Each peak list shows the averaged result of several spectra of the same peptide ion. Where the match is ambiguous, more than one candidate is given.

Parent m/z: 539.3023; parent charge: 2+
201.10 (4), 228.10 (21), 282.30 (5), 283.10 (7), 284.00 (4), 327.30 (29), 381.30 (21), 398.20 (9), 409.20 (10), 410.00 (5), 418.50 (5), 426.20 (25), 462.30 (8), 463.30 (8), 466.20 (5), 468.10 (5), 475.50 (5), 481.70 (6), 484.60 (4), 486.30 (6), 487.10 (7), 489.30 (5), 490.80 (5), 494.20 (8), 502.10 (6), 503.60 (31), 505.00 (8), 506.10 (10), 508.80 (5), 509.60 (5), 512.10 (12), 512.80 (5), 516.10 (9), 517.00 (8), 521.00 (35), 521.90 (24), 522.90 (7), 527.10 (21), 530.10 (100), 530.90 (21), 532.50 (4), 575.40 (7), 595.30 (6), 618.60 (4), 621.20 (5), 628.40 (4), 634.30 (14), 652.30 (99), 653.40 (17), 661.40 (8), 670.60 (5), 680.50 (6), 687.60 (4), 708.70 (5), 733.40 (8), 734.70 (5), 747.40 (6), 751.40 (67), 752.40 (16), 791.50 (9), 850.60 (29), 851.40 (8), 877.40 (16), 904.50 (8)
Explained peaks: 381.30: y3 +M[Oxidation]SK | 494.20: y4 +L | 595.30: y5 +T | 652.30: y6 +G | 751.40: y7 +V | 850.60: y8 +V | 228.10: b2 +LN | 327.30: b3 +V | 426.20: b4 +V | 634.30: y6-H2O | 733.40: y7-H2O | 409.20: b4-NH3 | 466.20: b5-NH3 | 680.50: b7-NH3 | 398.20: a4 | 530.10: precursor-H2O(2+) | 653.40: y6 iso1 | 752.40: y7 iso1 | 851.40: y8 iso1
Putative IDs:
#1 LNVVGTLM[Oxidation]SK (prob. 0.99)
Modifications: oxidation on M8; Elemental formula: C46H84N12O15S; Cleavages seen: 6 of 9

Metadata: The sample comes from Schizosaccharomyces pombe. The data were collected using CID fragmentation. MS2 resolution: low (0.5 m/z tolerance).